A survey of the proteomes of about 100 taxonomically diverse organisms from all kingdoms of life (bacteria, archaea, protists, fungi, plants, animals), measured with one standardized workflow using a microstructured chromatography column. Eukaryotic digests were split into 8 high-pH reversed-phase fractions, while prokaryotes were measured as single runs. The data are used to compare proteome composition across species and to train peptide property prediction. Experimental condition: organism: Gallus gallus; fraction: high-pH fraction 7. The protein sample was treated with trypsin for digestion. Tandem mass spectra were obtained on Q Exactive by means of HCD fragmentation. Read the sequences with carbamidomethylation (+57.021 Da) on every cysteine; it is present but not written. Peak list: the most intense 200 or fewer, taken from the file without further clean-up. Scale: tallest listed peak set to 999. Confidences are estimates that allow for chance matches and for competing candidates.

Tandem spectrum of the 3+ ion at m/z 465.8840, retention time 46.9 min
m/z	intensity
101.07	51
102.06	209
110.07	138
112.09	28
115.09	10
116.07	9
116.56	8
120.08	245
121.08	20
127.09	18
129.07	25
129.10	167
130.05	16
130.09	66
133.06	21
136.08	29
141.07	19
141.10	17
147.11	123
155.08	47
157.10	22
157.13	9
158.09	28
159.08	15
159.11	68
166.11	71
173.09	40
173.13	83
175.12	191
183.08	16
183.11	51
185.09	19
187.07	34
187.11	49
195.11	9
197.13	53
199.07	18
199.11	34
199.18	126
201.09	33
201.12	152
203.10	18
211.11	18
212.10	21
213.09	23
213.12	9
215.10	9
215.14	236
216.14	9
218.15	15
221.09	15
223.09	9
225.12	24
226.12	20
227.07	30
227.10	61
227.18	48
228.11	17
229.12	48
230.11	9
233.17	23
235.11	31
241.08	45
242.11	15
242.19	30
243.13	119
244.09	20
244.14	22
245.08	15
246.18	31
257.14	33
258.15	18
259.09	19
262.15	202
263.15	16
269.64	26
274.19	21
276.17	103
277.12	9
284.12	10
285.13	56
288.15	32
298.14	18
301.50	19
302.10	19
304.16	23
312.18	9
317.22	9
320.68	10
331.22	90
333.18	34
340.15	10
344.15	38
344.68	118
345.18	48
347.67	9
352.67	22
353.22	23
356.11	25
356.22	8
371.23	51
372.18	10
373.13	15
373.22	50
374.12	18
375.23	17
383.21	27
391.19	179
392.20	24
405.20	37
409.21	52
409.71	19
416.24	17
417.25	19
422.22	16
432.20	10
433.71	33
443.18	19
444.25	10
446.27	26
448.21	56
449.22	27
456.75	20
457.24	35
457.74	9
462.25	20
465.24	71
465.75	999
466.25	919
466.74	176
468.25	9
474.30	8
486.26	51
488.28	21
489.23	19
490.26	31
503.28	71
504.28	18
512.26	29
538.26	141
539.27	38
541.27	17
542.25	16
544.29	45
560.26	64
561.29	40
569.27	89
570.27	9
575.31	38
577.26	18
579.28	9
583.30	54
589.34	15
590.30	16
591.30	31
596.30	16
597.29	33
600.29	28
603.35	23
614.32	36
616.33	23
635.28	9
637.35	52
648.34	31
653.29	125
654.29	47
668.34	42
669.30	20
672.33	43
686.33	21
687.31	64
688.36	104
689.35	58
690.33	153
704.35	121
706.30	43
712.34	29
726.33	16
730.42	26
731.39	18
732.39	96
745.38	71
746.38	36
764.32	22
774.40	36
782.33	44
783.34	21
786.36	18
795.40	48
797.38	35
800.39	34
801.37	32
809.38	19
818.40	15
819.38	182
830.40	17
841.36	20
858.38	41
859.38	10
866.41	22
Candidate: KLEDQEDFESR
P(correct): 99%
Molecular formula: C58H90N16O24; Explained intensity: 20%; Cleavages seen: 9 of 10; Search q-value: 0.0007; Measured neutral mass: 1394.630 Da; Order taken from the database: K1-L2
Peak labels: immonium Q 101.07, immonium E 102.06, immonium R-NH3 112.09, immonium F 120.08, immonium F isotope 121.08, y1-NH3 158.09, y1 175.12, b2 242.19, y2 262.15, y2 isotope 263.15, y4++ 269.64, b3-H2O 353.22, b3 371.23, b6++ 372.18, internal-EDQ 373.13, y3 391.19, y3 isotope 392.20, b4-H2O 468.25, b4 486.26, y4 538.26, y4 isotope 539.27, b5-H2O 596.30, b5-NH3 597.29, b5 614.32, y5-H2O 635.28, y5 653.29, y5 isotope 654.29, b6-NH3 726.33, y6-H2O 764.32, y6 782.33, y6 isotope 783.34, b7-NH3 841.36, b7 858.38, b7 isotope 859.38